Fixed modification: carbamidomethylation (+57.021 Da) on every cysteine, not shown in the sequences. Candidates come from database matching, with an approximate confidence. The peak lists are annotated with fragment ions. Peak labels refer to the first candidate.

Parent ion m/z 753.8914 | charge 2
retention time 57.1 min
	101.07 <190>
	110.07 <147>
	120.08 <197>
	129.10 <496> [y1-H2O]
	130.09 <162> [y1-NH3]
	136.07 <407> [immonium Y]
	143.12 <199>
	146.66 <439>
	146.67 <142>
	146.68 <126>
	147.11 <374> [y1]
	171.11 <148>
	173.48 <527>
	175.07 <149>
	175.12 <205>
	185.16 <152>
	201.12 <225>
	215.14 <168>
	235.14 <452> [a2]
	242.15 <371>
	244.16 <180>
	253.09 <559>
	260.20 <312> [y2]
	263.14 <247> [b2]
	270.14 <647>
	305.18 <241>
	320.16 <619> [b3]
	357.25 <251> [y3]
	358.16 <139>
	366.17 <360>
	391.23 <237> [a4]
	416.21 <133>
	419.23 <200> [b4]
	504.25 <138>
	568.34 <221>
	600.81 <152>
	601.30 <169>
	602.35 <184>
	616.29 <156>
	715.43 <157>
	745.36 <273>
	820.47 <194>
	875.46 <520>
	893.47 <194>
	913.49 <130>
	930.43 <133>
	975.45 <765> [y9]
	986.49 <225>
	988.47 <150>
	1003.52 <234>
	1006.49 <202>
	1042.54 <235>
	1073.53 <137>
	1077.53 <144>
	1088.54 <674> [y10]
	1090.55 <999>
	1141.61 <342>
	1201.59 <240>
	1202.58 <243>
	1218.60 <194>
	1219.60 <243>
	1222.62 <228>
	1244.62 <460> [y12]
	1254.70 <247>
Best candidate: VYGVIGEESSEPLK
Conf.: 0.95
Monoisotopic mass: 1505.7613 Da; Precursor mass error: +4.6 ppm; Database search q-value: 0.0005; Neutral mass: 1505.768 Da

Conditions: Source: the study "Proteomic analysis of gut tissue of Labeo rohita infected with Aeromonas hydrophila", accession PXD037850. The origin of the sample is Labeo rohita. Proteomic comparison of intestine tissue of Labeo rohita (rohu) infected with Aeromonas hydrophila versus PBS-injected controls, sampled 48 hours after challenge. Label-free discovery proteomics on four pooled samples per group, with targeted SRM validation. The digestion used trypsin. Spectra were acquired by HCD fragmentation; the instrument was Orbitrap Fusion.